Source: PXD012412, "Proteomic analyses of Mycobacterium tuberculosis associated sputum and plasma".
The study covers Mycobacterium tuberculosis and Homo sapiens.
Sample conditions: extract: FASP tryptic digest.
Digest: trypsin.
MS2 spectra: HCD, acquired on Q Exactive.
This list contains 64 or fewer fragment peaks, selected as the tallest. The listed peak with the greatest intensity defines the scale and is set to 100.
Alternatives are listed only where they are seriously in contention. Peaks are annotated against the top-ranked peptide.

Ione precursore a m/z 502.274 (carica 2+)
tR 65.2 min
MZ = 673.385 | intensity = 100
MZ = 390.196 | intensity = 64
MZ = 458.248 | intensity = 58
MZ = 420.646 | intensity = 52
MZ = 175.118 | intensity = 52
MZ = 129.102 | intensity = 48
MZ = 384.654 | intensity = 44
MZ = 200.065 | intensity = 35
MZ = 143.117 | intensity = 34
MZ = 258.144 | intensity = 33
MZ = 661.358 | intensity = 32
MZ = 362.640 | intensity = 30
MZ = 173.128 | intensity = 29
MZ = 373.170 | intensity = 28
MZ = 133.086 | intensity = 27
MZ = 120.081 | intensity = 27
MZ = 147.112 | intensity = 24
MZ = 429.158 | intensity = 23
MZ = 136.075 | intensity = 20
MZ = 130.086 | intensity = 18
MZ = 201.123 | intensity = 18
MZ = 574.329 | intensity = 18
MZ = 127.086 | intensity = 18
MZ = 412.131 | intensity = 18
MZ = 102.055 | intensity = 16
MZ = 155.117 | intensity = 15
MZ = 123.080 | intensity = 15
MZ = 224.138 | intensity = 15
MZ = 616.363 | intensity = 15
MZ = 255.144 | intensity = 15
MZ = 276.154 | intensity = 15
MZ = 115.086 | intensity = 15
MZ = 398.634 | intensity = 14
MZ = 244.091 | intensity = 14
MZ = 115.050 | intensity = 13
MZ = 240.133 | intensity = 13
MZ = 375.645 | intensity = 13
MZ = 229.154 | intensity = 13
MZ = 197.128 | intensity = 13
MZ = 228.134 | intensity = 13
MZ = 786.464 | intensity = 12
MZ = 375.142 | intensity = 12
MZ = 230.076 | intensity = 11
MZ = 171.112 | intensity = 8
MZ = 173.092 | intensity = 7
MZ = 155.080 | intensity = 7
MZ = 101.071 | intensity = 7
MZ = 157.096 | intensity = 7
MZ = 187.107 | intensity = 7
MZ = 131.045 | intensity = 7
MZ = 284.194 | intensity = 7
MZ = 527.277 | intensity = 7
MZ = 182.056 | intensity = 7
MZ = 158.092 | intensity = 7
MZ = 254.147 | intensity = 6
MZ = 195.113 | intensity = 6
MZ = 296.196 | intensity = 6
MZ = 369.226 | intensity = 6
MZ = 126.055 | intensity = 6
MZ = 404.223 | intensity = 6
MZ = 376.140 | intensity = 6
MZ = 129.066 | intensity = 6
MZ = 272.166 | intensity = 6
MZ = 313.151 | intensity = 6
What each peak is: y1 +K 147.112; y2 +E 276.154; y3 +N 390.196; y5 +LI 616.363; y6 +G 673.385; y7 +I 786.464; b1 +(carb)-S 131.045; y1-H2O 129.102; y1-NH3 130.086; y2-H2O 258.144; y3-NH3 373.170; b2-H2O 200.065; b3-H2O 313.151; int(IGL) 284.194; Imm-E 102.055
Peptide candidates: {"(carb)-SSIGLINEK": "good"}
PTMs: carbamylation on the N-terminus | Calculated mass: 1002.5346 Da | Intensity explained: 34% | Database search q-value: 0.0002 | Protein: BPI fold-containing family B member 1 (BPIFB1, Q8TDL5) | Protein positions: 319-327 | Taxon: Homo sapiens | Neutral mass: 1002.533 Da | Order not fixed by the main ion series: none